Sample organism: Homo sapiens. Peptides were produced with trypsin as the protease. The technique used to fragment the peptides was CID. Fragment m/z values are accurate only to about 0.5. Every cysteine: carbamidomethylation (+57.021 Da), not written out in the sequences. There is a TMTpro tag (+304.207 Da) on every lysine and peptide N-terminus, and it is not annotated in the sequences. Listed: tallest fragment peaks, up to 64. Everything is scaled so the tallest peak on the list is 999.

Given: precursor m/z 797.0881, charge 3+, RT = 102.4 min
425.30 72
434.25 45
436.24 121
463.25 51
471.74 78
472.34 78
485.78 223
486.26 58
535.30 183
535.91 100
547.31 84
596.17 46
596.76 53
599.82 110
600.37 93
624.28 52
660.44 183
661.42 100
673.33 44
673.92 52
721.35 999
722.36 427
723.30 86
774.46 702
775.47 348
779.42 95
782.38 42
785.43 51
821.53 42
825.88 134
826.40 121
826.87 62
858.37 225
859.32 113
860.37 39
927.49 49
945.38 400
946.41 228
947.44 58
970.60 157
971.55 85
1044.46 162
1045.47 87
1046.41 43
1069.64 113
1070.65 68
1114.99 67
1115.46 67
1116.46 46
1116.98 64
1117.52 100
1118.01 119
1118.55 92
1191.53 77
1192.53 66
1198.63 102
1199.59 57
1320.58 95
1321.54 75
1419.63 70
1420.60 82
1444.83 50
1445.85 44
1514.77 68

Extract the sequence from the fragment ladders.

Given a precursor m/z of 797.0881 and a charge of 3+, the neutral mass equals 2388.242 Da.

y series, C-terminal end first, starting from the mass of water plus a proton (19.018):
y? 436.24: +417.22 = a stretch that the mass alone does not identify
y? 624.28: +188.04 = a mass that would fit G + M, or S + T
y? 721.35: +97.07 = P
y? 858.37: +137.02 = H
y? 945.38: +87.01 = S
y? 1044.46: +99.08 = V
y? 1191.53: +147.07 = F
y? 1320.58: +129.05 = E
y? 1419.63: +99.05 = V
Between the last y ion and the whole peptide (MH+): 969.62 = a stretch that the mass alone does not identify

From the N-terminus, the b series, with one proton (1.007) as its origin:
b1 434.25: +433.24 = E with the terminal +304.21
b2 547.31: +113.06 = L/I
b3 660.44: +113.13 = L/I
b4 774.46: +114.02 = N
b6 970.60: +196.14 = a mass that would fit P + V
b7 1069.64: +99.04 = V
b8 1198.63: +128.99 = E
b10 1444.83: +246.20 = a mass that would fit D + M, or F + V, or M(+15.99) + V

What the steps support is ELLN[gap 196.14]VEFVSHP[gap 188.04][gap 417.22]; they leave the rest open. Each L may be isoleucine.

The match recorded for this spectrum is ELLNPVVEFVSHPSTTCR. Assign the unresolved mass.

- PV: calculated 196.121, observed 196.14
- ST: calculated 188.080, observed 188.04
- TC[Carbamidomethyl]R: calculated 417.179, observed 417.22
Peptide mass: 2388.243 Da (calculated).

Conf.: 99%
Marked peaks: y3 = 436.24, y5 = 624.28, y6 = 721.35, y7 = 858.37, y8 = 945.38, y9 = 1044.46, y10 = 1191.53, y10^2 = 596.76, y11 = 1320.58, y12 = 1419.63, b1 = 434.25, b2 = 547.31, b3 = 660.44, b4 = 774.46, b6 = 970.60, b6^2 = 485.78, b7 = 1069.64, b7^2 = 535.30, b8 = 1198.63, b8^2 = 599.82, b9^2 = 673.33, b10 = 1444.83, b12-H2O^2 = 825.88, b3+i = 661.42, y6+i = 722.36, b4+i = 775.47, y7+i = 859.32, y8+i = 946.41, b6+i = 971.55, y9+i = 1045.47, b7+i = 1070.65, y10+i = 1192.53, b8+i = 1199.59, y11+i = 1321.54, b10+i = 1445.85